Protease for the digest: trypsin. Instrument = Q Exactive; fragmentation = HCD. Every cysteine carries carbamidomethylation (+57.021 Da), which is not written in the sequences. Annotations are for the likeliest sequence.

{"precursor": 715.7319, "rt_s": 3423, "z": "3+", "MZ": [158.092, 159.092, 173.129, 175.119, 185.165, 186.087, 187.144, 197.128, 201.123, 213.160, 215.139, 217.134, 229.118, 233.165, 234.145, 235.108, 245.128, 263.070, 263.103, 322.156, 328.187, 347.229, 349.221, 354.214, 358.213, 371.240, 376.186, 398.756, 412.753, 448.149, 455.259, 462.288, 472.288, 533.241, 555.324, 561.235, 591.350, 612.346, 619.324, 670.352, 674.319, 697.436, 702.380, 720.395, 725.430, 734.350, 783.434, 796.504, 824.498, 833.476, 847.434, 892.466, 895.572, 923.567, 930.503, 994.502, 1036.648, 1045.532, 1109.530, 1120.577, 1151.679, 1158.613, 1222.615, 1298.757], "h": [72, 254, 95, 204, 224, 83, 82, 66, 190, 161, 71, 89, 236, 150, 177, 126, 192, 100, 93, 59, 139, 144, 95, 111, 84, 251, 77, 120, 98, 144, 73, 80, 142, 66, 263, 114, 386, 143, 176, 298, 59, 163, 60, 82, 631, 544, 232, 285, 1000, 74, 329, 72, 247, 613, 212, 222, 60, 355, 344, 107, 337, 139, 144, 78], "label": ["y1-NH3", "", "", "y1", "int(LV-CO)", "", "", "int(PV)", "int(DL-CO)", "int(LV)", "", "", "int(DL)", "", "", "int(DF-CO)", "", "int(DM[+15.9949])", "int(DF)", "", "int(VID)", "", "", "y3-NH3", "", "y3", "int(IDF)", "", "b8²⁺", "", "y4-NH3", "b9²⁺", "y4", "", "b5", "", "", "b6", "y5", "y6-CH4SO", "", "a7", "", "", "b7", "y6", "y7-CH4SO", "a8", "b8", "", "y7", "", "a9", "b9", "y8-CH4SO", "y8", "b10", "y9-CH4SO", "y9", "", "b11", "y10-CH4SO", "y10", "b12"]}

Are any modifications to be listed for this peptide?
Yes, the peptide has oxidation on M15.

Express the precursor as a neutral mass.
Applying (m/z − 1.00728) × 3 yields 2144.174 Da.

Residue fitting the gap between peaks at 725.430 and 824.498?
Between the peaks lies a gap of 99.068, matching valine (V), for which the residue mass is 99.068.

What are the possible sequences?
LRDLGGLVVIDFIDM[+15.9949]TPVR (very high)
Further peaks fit a co-eluting peptide: NADM[+15.9949]IIWYGNDLEPFLSK, charge 3, m/z 714.68; its peaks: 186.087 is b2, 234.145 is y2, 347.229 is y3, 448.149 is b4, 561.235 is b5, 591.350 is y5, 674.319 is b6, 720.395 is y6, 833.476 is y7